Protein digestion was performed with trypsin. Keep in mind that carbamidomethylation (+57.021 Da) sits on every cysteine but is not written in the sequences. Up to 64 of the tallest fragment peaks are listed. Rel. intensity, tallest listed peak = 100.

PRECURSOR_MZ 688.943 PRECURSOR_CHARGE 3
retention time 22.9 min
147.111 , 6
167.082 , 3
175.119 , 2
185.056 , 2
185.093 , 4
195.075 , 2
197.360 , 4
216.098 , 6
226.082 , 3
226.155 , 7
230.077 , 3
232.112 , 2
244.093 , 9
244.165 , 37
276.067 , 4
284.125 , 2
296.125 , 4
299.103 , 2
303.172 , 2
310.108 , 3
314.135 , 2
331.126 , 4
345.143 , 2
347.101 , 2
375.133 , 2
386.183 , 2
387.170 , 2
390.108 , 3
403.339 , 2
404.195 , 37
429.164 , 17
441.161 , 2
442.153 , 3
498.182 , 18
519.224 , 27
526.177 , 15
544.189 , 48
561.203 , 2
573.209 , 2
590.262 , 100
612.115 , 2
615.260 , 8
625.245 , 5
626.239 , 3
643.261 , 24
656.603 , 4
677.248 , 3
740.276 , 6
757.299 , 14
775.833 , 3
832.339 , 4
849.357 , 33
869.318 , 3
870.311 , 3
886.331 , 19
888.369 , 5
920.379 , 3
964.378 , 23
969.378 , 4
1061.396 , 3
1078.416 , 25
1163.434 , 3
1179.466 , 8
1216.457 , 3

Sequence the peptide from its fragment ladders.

The precursor, m/z 688.943 with charge state 3+, has neutral mass 2063.807 Da.

y ions, from the C-terminus, starting at water plus a proton (19.018):
y1 147.111: +128.093 = K
y2 244.165: +97.054 = P
y3 404.195: +160.030 = C(+57.02)
y4 519.224: +115.029 = D
y5 590.262: +71.038 = A
y7 849.357: +259.095 = a gap that may be C(+57.02) + V, or M + Q (this step gives no order)
y8 964.378: +115.021 = D
y9 1078.416: +114.038 = N
y10 1179.466: +101.050 = T
End of the y ladder to MH+: 885.35 = an open gap

Start at 1.007 (a proton) and follow the b series from the N-terminus:
b2 185.093: +184.086 = a gap that may be P + S (this step gives no order)
b3 314.135: +129.042 = E
b4 429.164: +115.029 = D
b5 544.189: +115.025 = D
b6 643.261: +99.072 = V
b7 757.299: +114.038 = N
b8 886.331: +129.032 = E
b? 1216.457: +330.126 = an open gap

These singly charged ions give only part of the sequence: (184.086 Da)EDDVNETND(259.095 Da)ADCPK.

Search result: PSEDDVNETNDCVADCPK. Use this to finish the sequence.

184.086 = PS (calculated 184.085)
259.095 = C[+57.0215]V (calculated 259.099)
Calculated mass 2063.805 Da; observed 2063.807 Da.

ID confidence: 99%
Ion assignments: y5 at 590.262, b5 at 544.189, y3 at 404.195, y2 at 244.165, y7 at 849.357, y4 at 519.224, y9 at 1078.416, b6 at 643.261, y8 at 964.378, b8 at 886.331, b4 at 429.164, b5-H2O at 526.177, b7 at 757.299, int. NE at 244.093, y10 at 1179.466, a6 at 615.260, y2-H2O at 226.155, int. TN at 216.098, y1 at 147.111, b7-NH3 at 740.276, b6-H2O at 625.245, int. TND at 331.126, b2 at 185.093, b9-H2O at 969.378, int. DC at 276.067, y7-NH3 at 832.339, b3-H2O at 296.125, b11 at 1216.457, b8-NH3 at 869.318, int. NE-H2O at 226.082, y9-NH3 at 1061.396, int. ND at 230.077, int. NDC at 390.108, b2-H2O at 167.082, int. ADC at 347.101, int. NET at 345.143, b3 at 314.135, y3-NH3 at 387.170, int. DCV at 375.133, y3-H2O at 386.183